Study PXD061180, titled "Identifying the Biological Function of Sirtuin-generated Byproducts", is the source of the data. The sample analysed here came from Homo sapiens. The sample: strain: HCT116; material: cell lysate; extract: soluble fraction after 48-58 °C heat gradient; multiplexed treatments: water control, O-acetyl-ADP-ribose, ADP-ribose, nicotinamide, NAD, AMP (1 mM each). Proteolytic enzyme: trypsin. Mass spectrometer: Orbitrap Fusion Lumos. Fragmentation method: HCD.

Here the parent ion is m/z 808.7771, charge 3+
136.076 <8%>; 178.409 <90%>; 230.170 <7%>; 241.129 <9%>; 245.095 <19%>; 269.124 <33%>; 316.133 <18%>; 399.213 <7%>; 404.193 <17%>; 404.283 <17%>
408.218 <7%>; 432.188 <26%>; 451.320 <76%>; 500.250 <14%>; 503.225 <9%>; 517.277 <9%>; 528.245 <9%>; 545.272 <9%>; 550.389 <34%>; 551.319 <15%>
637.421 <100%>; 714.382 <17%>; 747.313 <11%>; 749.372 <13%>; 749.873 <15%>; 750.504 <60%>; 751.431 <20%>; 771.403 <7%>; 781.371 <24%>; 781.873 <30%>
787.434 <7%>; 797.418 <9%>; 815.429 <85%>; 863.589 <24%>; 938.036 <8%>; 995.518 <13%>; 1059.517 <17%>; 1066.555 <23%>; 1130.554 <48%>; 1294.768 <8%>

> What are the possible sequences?
(tmtpro)-VM(ox)YTPM(ox)APGNYLISVK(tmtpro) [0.99]

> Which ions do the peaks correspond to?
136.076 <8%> imm. Y; 178.409 <90%> unknown; 230.170 <7%> unknown; 241.129 <9%> unknown; 245.095 <19%> PM(ox) internal; 269.124 <33%> PGN internal; 316.133 <18%> PM(ox)A internal; 399.213 <7%> unknown; 404.193 <17%> unknown; 404.283 <17%> b1+
408.218 <7%> unknown; 432.188 <26%> PGNY internal; 451.320 <76%> y1+; 500.250 <14%> unknown; 503.225 <9%> unknown; 517.277 <9%> unknown; 528.245 <9%> unknown; 545.272 <9%> PGNYL internal; 550.389 <34%> y2+; 551.319 <15%> b2+
637.421 <100%> y3+; 714.382 <17%> b3+; 747.313 <11%> unknown; 749.372 <13%> unknown; 749.873 <15%> unknown; 750.504 <60%> y4+; 751.431 <20%> b4-CH4SO+; 771.403 <7%> unknown; 781.371 <24%> unknown; 781.873 <30%> unknown
787.434 <7%> a4+; 797.418 <9%> b4-H2O+; 815.429 <85%> b4+; 863.589 <24%> y5+; 938.036 <8%> unknown; 995.518 <13%> b6-CH4SO+; 1059.517 <17%> b6+; 1066.555 <23%> b7-CH4SO+; 1130.554 <48%> b7+; 1294.768 <8%> y9+

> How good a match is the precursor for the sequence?
The calculated m/z equals 808.7769; accordingly, the error equals +0.2 ppm.

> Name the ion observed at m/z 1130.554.
The peak at m/z 1130.554 is the ion b7+, which here means the first 7 residues (VMYTPMA), charge 1+.

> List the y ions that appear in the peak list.
y1, y2, y3, y4, y5 and y9.

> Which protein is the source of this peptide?
Filamin-B (FLNB, O75369), residues 2440 to 2455.